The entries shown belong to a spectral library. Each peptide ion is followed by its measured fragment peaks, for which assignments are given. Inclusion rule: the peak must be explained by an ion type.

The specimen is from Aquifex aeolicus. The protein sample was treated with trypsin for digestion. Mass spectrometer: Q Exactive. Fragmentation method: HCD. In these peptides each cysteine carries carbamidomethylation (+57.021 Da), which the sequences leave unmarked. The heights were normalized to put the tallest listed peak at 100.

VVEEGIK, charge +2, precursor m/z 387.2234
<171.113, 6.0> [internal-GI]
<171.149, 82.7> [a2+]
<199.145, 18.2> [b2+]
<229.118, 4.8> [internal-VE]
<241.082, 5.3> [internal-EE-H2O]
<259.092, 4.0> [internal-EE]
<260.198, 9.0> [y2+]
<298.103, 6.9> [internal-EEG-H2O]
<316.114, 16.6> [internal-EEG]
<317.218, 23.6> [y3+]
<415.182, 7.9> [internal-VEEG]
<428.252, 5.8> [y4-H2O+]
<429.199, 3.7> [internal-EEGI]
<446.262, 19.3> [y4+]
<557.294, 28.4> [y5-H2O+]
<575.304, 100.0> [y5+]
<674.373, 84.4> [y6+]
Confidence: 0.95